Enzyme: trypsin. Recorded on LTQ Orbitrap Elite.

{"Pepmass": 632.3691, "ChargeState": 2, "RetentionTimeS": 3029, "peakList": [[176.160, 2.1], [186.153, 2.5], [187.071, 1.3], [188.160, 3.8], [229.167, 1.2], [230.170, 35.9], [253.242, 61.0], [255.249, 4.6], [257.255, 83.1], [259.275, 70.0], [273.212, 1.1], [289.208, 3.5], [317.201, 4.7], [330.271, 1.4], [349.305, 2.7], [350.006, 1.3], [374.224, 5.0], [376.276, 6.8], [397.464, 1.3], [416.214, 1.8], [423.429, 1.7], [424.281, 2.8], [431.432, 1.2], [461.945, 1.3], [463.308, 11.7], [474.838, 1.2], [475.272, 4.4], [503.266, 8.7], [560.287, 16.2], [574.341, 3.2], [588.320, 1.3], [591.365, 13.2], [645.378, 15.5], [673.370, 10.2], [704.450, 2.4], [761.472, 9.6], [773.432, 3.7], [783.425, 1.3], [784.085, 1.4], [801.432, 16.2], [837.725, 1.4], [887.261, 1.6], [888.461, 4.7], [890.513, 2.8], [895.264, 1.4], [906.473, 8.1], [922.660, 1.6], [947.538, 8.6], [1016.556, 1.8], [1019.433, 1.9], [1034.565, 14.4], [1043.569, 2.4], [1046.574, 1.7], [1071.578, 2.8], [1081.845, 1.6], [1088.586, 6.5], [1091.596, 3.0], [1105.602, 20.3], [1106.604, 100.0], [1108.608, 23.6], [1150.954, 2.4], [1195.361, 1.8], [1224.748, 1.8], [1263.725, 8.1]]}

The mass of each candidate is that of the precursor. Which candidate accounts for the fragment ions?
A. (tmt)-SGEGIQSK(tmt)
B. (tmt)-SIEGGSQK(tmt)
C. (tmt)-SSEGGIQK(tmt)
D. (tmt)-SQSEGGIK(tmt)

Answer: A, (tmt)-SGEGIQSK(tmt). b and y ions matched: 14 for A, 6 for B, 4 for C and 4 for D.

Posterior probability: 99%
Annotated peaks:
ion	m/z
y1	376.28
y2	463.31
y3	591.37
y4	704.45
y5	761.47
y6	890.51
y7	947.54
b1	317.20
b2	374.22
b3	503.27
b4	560.29
b5	673.37
b6	801.43
b7	888.46
y3-NH3	574.34
b6-H2O	783.43
a1	289.21
a3	475.27
a5	645.38
a6	773.43
p	1263.73
cleaved tag	230.17